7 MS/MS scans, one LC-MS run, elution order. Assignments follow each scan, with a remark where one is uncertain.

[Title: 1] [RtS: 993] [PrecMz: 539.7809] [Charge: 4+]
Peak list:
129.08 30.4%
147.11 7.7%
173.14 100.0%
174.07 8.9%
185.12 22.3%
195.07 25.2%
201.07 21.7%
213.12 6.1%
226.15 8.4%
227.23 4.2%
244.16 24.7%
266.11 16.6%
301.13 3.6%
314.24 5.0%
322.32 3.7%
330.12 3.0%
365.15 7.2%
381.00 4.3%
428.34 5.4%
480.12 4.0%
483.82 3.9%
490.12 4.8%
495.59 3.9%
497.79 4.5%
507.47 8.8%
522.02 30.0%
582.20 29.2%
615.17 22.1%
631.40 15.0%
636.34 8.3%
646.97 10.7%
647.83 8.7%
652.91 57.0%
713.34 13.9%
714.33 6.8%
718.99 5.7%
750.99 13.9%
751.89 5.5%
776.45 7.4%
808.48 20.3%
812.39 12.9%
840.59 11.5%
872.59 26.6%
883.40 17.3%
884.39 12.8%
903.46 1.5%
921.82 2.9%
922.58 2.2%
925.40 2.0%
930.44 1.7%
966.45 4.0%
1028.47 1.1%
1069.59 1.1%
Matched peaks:
y1 +K 147.11
y2 +P 244.16
y7 925.40
y10++ +AM[Oxidation]K 636.34
y12++ +TQ 750.99
y13++ +D 808.48
y14++ +K 872.59
y14+++ 582.20
y15++ +V 921.82
y15+++ 615.17
y16+++ +L 652.91
b2 +SI 201.07
b3 +L 314.24
y1-H2O 129.08
y2-H2O 226.15
a2 173.14
Suggested sequence: SILVKDTQAM[Oxidation]KEMHFHPK
Confidence: 55%
Competing matches: SILVKDTQAMKEM[Oxidation]HFHPK - 40%

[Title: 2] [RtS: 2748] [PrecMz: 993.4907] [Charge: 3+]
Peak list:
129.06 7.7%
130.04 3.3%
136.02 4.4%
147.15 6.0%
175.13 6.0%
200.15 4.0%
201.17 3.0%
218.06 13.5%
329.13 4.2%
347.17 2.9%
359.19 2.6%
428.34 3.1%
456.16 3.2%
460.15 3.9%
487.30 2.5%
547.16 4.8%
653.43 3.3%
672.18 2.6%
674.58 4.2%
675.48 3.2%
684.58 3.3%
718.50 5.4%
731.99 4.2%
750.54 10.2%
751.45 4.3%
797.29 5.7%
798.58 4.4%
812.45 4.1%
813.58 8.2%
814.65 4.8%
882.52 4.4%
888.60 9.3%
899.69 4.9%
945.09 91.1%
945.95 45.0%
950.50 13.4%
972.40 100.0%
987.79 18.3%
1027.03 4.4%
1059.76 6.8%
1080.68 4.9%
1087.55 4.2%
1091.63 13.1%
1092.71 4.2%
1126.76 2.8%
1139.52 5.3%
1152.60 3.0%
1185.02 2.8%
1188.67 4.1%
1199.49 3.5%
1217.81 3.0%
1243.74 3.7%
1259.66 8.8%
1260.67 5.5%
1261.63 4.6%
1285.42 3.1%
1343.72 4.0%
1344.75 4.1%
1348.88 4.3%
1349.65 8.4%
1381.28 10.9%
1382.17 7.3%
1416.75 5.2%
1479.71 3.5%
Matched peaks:
y1 +K 147.15
y2 +A 218.06
y3 +E 347.17
y4 +L 460.15
y10 1139.52
y13 +PKD 1479.71
b8++ 487.30
b12++ 750.54
b18++ 1091.63
b23++ 1381.28
b24+++ +A 945.09
y1-H2O 129.06
y2-H2O 200.15
y3-H2O 329.13
prec-H2O+++ 987.79
imm(Y) 136.02
Suggested sequence: M[Oxidation]FLRGRPVTMYMPKDQVDSYSLEAK
Confidence: 65%
Competing matches: MFLRGRPVTM[Oxidation]YMPKDQVDSYSLEAK - 20%

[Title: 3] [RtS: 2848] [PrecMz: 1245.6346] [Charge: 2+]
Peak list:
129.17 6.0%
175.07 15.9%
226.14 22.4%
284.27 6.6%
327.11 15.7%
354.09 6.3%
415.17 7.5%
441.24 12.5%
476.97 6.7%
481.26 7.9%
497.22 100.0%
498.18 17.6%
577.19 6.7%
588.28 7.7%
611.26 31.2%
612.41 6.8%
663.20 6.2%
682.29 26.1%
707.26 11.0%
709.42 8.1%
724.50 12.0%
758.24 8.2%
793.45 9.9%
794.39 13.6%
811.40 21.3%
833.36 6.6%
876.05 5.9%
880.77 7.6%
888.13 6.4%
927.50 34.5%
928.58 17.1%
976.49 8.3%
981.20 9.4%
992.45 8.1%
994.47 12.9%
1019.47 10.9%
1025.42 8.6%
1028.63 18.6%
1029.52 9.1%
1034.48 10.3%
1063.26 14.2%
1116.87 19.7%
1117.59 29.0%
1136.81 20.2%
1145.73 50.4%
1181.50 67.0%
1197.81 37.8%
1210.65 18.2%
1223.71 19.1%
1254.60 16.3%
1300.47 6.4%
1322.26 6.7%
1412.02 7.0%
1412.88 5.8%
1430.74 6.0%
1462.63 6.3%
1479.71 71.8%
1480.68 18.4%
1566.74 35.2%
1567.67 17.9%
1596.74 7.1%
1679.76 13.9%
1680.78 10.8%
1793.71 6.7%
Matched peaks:
y1 +R 175.07
y4 +PPQ 497.22
y5 +N 611.26
y6 +A 682.29
y11 1254.60
y13 +PQ 1479.71
y14 +S 1566.74
y15 +L 1679.76
y21++ 1145.73
b8 811.40
y13-NH3 1462.63
y16-H2O++ 888.13
b8-H2O 793.45
b8-NH3 794.39
b10-NH3 994.47
y4 M+1 498.18
y5 M+1 612.41
y13 M+1 1480.68
y14 M+1 1567.67
y15 M+1 1680.78
Suggested sequence: TVPQTNGLLSPQQSEEVANPPQR
Confidence: 90%

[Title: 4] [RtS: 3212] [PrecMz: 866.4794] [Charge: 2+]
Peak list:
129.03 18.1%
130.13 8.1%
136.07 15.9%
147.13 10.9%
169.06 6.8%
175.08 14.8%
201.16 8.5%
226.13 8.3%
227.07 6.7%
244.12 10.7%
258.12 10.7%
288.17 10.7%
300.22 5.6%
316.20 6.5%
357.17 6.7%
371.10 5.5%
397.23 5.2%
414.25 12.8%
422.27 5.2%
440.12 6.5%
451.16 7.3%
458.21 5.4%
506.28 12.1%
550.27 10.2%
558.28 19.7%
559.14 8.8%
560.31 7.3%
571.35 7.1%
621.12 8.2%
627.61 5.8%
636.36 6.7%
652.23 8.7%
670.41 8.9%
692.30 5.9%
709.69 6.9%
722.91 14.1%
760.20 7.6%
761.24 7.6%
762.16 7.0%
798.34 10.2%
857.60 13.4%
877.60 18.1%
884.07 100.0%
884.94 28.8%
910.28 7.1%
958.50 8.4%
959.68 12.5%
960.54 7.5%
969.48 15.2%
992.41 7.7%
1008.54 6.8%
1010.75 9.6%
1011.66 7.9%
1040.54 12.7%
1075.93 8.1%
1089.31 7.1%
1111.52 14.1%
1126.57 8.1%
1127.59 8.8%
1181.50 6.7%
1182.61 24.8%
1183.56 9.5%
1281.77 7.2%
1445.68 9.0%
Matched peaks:
y1 +R 175.08
y4 +PAA 414.25
y11 969.48
y12 +A 1040.54
y13 +A 1111.52
y14 +A 1182.61
y15 +V 1281.77
b2 +AG 129.03
b3 +P 226.13
b6 +GPA 451.16
b7 +V 550.27
b9 +AA 692.30
y3-NH3 300.22
y4-NH3 397.23
prec-H2O++ 857.60
y14 M+1 1183.56
Suggested sequence: AGPGPAVAAAAAGGSLVPAAR
Confidence: 90%

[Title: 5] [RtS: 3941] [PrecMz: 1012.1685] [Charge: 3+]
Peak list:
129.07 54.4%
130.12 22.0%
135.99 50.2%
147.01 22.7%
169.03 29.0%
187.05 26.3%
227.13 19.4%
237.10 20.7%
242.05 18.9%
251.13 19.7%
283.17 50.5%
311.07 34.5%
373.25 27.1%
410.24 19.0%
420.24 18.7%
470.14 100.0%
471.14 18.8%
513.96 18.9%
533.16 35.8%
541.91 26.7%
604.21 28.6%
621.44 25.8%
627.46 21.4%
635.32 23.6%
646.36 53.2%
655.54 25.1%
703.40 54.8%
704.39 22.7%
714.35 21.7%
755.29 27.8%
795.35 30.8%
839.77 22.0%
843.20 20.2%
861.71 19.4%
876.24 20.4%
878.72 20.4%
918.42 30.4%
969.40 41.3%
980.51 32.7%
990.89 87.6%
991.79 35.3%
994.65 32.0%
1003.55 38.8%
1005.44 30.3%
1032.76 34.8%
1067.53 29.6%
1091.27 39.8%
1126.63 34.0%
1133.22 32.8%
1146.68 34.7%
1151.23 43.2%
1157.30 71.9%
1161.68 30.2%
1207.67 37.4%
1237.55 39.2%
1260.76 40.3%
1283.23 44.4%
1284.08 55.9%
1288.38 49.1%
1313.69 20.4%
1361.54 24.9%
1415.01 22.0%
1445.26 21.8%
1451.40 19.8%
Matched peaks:
y1 +K 147.01
y3 +PE 373.25
y3++ 187.05
y4 +P 470.14
y8 969.40
y9++ +I 541.91
y13++ 795.35
y17++ 1003.55
b3 +GRP 311.07
b7++ 410.24
b15++ 861.71
b22++ 1283.23
y1-H2O 129.07
b12-NH3 1313.69
b13-H2O++ 714.35
a3 283.17
imm(Y) 135.99
y4 M+1 471.14
Suggested sequence: GRPITM[Oxidation]FIPSDVDNYDDIRTELPPEK
Confidence: 90%

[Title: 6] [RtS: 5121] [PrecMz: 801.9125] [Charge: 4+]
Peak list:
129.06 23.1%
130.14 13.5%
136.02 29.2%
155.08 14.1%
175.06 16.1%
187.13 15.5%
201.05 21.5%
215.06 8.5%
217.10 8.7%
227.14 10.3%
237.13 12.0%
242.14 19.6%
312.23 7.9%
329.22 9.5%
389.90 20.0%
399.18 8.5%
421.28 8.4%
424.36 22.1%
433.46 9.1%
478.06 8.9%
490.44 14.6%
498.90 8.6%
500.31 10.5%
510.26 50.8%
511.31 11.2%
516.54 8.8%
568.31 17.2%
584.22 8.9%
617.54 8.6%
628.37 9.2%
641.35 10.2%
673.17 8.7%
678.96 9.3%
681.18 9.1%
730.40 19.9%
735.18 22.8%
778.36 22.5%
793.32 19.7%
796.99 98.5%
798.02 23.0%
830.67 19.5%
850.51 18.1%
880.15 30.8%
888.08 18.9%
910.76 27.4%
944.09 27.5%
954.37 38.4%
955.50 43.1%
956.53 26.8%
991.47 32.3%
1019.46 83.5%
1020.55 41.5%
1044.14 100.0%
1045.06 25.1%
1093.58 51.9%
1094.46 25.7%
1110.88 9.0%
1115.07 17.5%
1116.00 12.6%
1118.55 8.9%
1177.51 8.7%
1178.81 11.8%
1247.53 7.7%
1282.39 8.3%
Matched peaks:
y1 +R 175.06
y3 +VM[Oxidation] 421.28
y4 +F 568.31
y5 +I 681.18
y6 +P 778.36
y6++ 389.90
y7++ +S 433.46
y9 +PG 1019.46
y10 +V 1118.55
y11 +E 1247.53
y22++ 1282.39
y25+++ +NAD 955.50
b14++ 830.67
b15++ +V 880.15
b16++ +Q 944.09
b18++ +AE 1044.14
b19++ +V 1093.58
y9++ or b5-NH3 510.26
y9 M+1 1020.55
Suggested sequence: KVNNADDFPNLFRQVQAEVPGSPIFVM[Oxidation]R
Confidence: 99%

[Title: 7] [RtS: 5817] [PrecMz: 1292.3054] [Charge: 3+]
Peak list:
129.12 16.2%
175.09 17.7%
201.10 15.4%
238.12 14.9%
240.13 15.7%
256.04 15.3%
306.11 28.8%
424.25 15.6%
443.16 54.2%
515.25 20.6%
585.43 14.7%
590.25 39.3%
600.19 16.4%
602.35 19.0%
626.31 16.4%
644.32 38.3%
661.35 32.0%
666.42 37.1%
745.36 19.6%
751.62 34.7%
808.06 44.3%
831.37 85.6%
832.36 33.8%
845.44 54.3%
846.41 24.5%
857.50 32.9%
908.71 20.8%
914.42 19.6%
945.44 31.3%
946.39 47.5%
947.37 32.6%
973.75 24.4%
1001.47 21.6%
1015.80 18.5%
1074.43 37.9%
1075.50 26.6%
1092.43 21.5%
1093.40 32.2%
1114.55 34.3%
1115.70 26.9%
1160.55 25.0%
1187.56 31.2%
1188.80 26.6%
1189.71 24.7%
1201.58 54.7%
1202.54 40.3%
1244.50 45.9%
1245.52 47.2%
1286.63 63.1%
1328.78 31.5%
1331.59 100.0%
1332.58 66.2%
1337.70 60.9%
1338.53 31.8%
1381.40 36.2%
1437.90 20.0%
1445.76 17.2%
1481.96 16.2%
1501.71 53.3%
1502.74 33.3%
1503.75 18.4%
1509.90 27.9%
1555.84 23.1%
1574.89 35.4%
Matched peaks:
y1 +R 175.09
y2 +M 306.11
y3 +H 443.16
y4 +F 590.25
y5 +A 661.35
y7 +GL 831.37
y8 +D 946.39
y9 +Q 1074.43
y10 +L 1187.56
y11 +G 1244.50
y12 +S 1331.59
y12++ 666.42
y14 +GI 1501.71
y14++ 751.62
y15++ +L 808.06
y19++ 1015.80
y21+++ +SD 745.36
y22++ +S 1160.55
y26++ 1337.70
y27++ +S 1381.40
y28++ +L 1437.90
y30++ +GS 1509.90
b5 600.19
b7 +KE 857.50
b8 +G 914.42
b9 +S 1001.47
b10 +L 1114.55
b11 +S 1201.58
b15 1555.84
b19++ 973.75
a2 201.10
prec-H2O+++ 1286.63
y7 M+1 832.36
y8 M+1 947.37
y9 M+1 1075.50
b10 M+1 1115.70
b11 M+1 1202.54
y12 M+1 1332.58
y14 M+1 1502.74
Suggested sequence: LDLEEKEGSLSPASVSSDTLSDLGISGLQDGLAFHMR
Confidence: 99%

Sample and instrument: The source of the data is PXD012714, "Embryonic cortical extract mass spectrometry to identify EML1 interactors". The origin of the sample is Mus musculus. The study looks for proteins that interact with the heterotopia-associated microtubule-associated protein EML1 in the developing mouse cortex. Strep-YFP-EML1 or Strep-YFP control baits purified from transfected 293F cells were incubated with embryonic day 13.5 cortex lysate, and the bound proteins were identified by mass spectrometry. Strep-Tactin pull-down of Strep-YFP or Strep-YFP-EML1 bait from 293F cells, incubated with E13.5 mouse cortex lysate. On-bead trypsin/LysC digestion and C18 StageTip desalting. 50 cm C18 nanoLC on an Orbitrap Fusion with HCD fragmentation and ion trap MS2. Sample details: strain: Swiss; material: embryonic cerebral cortex lysate; time: embryonic day 13.5; extract: Strep-Tactin pull-down, on-bead tryptic digest. Proteins were subjected to digestion with trypsin. The mass spectrometer used was Orbitrap Fusion, with HCD as the fragmentation method. Expect fragment mass errors of up to 0.5 m/z.